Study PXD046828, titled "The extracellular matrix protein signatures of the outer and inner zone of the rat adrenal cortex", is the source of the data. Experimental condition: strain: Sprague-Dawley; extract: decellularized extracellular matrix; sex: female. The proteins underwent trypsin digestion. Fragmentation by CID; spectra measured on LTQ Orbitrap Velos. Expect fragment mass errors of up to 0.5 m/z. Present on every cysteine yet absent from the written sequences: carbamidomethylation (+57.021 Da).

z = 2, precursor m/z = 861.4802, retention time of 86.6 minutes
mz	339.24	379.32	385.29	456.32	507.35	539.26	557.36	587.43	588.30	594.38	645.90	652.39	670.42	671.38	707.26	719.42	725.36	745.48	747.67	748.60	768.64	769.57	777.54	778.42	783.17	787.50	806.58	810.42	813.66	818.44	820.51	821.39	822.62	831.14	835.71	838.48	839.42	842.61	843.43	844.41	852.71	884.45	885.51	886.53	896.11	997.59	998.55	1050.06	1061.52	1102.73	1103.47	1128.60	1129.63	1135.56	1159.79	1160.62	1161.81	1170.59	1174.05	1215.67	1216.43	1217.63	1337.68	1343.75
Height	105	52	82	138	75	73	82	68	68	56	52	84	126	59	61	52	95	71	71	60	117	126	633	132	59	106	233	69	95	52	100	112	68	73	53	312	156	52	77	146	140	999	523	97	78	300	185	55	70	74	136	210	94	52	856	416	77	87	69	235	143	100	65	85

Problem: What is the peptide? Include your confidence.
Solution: PAPLQSMLPSLMAPLR - 0.99

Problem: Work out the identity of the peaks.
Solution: {"884.45": "y8+", "777.54": "y14++", "885.51": "y8+ 13C", "838.48": "b8+", "997.59": "y9+", "1215.67": "y11+", "1128.60": "y10+", "998.55": "y9+ 13C", "839.42": "b8+ 13C", "852.71": "parent-H2O++", "456.32": "y4+", "768.64": "y14-H2O++", "821.39": "b8-NH3+", "787.50": "y7+", "820.51": "b8-H2O+", "725.36": "b7+", "1129.63": "y10+ 13C", "1343.75": "y12+", "385.29": "y3+", "507.35": "b5+", "810.42": "a8+", "587.43": "y5+", "1337.68": "b13+", "707.26": "b7-H2O+", "594.38": "b6+", "379.32": "b4+", "1135.56": "b11+"}